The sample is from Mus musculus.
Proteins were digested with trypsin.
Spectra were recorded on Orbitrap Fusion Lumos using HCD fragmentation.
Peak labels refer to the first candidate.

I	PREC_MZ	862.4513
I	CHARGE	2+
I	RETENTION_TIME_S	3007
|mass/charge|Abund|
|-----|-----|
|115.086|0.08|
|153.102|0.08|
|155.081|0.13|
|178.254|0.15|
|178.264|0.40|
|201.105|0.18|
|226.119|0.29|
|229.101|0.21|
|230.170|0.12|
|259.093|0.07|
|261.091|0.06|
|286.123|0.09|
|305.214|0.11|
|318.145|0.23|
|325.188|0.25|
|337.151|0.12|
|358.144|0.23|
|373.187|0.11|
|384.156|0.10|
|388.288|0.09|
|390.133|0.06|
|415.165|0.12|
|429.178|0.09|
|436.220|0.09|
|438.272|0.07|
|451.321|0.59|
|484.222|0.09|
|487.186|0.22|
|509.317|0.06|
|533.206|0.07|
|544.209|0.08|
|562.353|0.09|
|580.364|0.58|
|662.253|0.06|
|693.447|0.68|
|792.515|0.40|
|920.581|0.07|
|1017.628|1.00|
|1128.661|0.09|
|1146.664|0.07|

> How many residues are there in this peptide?
A total of 12 residues.

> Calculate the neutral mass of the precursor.
With 1.00728 as the proton mass, (m/z − 1.00728) × 2 = 1722.888 Da.

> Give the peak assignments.
451.32 y1, 580.36 y2, 693.45 y3, 792.52 y4, 920.58 y5, 1017.63 y6, 509.32 y6^2, 1146.66 y7, 318.15 b3, 562.35 y2-18, 1128.66 y7-18, 155.08 GP internal, 201.11 PM-28 internal, 226.12 PQ internal, 229.10 PM internal, 259.09 EE internal, 261.09 ME internal, 286.12 GPM internal, 325.19 PQV internal, 358.14 PME internal, 390.13 MEE internal, 415.17 GPME internal, 438.27 PQVI internal, 487.19 PMEE internal, 305.21 tag ion

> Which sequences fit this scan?
YGPMEEPQVIEK[TMTpro]
Confidence: very high

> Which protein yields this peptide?
Phospholipid hydroperoxide glutathione peroxidase GPX4 (Gpx4, O70325), residues 180 to 191.

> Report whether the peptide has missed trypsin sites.
It has none.

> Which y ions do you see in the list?
y1, y2, y3, y4, y5, y6 and y7.

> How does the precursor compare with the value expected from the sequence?
Since the calculated m/z is 862.4484, the error works out to +3.3 ppm.